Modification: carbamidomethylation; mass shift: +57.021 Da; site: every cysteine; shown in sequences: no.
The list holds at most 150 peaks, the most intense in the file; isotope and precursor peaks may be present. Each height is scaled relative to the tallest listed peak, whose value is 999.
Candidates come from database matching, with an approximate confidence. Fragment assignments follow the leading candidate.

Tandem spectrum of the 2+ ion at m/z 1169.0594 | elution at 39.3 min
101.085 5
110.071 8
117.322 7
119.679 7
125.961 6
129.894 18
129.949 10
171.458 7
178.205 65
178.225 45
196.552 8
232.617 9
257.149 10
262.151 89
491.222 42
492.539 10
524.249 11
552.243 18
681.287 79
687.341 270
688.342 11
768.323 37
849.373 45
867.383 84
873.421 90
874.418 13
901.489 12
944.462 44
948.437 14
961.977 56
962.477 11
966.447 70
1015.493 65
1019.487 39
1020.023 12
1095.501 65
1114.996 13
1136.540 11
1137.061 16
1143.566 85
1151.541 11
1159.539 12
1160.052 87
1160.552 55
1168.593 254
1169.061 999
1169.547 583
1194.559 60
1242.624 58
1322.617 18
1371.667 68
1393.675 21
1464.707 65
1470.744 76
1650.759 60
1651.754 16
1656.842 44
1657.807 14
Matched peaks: [(262.151, "y2 +SR"), (491.222, "y5 +GGD"), (687.341, "y7 +PV"), (873.421, "y8 +W"), (944.462, "y9 +A"), (1015.493, "y10 +A"), (1143.566, "y11 +Q"), (1242.624, "y12 +V"), (1371.667, "y13 +E"), (1470.744, "y14 +V"), (1656.842, "y16 +SV"), (961.977, "y18^2+ +HE"), (1019.487, "y19^2+ +D"), (552.243, "b5"), (681.287, "b6 +E"), (768.323, "b7 +S"), (867.383, "b8 +V"), (966.447, "b9 +V"), (1095.501, "b10 +E"), (1194.559, "b11 +V"), (1322.617, "b12 +Q"), (1393.675, "b13 +A"), (1464.707, "b14 +A"), (1650.759, "b15 +W"), (849.373, "b8-H2O"), (948.437, "b9-H2O"), (524.249, "a5"), (1160.052, "precursor-H2O^2+"), (1169.061, "precursor^2+"), (110.071, "imm(H)"), (688.342, "y7 isotope"), (874.418, "y8 isotope"), (962.477, "y18^2+ isotope"), (1160.552, "precursor-H2O^2+ isotope"), (1169.547, "precursor^2+ isotope"), (1651.754, "b15 isotope")]
Top hit: GLEDHESVVEVQAAWPVGGDSR, 99%
Calculated monoisotopic mass: 2336.1033 Da
Error: +0.4 ppm
Intensity explained: 86%
Backbone bonds with an ion: 15 of 21
Precursor neutral mass: 2336.104 Da

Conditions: Sample details: run type: standard; material: synthetic tryptic peptide pool. Instrument = Orbitrap Fusion ETD; fragmentation = HCD. Source: synthetic peptides.